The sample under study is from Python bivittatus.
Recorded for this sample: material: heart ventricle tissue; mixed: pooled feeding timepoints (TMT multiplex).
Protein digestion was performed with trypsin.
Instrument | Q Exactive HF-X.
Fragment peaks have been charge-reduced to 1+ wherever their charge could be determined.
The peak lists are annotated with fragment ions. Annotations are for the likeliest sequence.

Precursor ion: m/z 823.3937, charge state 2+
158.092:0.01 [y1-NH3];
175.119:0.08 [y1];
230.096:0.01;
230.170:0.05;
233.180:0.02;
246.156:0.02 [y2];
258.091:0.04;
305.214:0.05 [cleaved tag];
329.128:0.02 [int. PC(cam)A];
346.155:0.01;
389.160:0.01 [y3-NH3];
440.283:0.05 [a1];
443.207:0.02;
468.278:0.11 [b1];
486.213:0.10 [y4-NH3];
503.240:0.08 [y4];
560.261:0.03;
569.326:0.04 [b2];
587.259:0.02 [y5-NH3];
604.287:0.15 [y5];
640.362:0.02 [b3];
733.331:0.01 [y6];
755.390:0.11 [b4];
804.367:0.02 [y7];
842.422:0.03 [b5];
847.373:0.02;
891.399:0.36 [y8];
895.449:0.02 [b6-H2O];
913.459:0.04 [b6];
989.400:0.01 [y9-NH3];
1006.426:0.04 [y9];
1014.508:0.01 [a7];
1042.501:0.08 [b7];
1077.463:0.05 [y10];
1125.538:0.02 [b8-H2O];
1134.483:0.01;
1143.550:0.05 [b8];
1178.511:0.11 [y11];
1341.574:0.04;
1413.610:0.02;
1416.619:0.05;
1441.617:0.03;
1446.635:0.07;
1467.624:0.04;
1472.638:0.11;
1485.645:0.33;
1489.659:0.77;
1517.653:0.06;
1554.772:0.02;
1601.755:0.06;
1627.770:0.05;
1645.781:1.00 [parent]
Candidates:
1. (tmtpro)-YTADSAETPC(cam)AR | secure, 99%
Modifications: a TMTpro tag on the N-terminus and carbamidomethylation on C10
Bonds covered: 10 of 11
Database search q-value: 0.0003
Protein: Isoleucine--tRNA ligase, mitochondrial (IARS2, A0A9F2WAB4)
Order taken from the database: P9-C10